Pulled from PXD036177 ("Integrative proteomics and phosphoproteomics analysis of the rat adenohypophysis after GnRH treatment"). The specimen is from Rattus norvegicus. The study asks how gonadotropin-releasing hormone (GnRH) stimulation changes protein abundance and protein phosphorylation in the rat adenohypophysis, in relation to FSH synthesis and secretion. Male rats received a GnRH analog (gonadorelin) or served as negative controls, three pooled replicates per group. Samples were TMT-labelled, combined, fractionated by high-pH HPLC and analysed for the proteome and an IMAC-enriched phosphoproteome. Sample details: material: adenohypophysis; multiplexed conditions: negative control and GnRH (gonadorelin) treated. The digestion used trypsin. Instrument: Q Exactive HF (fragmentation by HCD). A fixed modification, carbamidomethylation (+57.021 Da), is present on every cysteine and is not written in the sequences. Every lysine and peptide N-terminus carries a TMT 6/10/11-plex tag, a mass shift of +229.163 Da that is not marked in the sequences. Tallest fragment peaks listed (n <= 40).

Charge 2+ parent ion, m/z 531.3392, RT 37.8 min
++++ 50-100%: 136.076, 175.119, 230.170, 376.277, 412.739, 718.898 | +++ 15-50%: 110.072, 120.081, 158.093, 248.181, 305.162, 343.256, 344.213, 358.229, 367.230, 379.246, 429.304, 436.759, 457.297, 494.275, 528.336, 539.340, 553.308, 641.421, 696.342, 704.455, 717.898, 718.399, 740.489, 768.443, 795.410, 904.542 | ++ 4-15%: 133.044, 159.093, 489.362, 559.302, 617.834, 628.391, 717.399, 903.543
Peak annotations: y1 +R at 175.119 | b1 +Q at 358.229 | b2 +V at 457.297 | b3 +A at 528.336 | b4 +I at 641.421 | b5 +V at 740.489 | y1-NH3 at 158.093 | y2-NH3 at 305.162 | y6-NH3^2 at 344.213 | a2 at 429.304 | imm F at 120.081 | intact tag at 230.170
Candidate: QVAIVFR
Assignment confidence: 99%
PTMs: only the fixed ones
Formula: C47[13C]4H85N12[15N]O11
Error: +4.0 ppm
Share of listed intensity explained: 37%
Observed mass: 1060.664 Da
Stretches of unproven order: none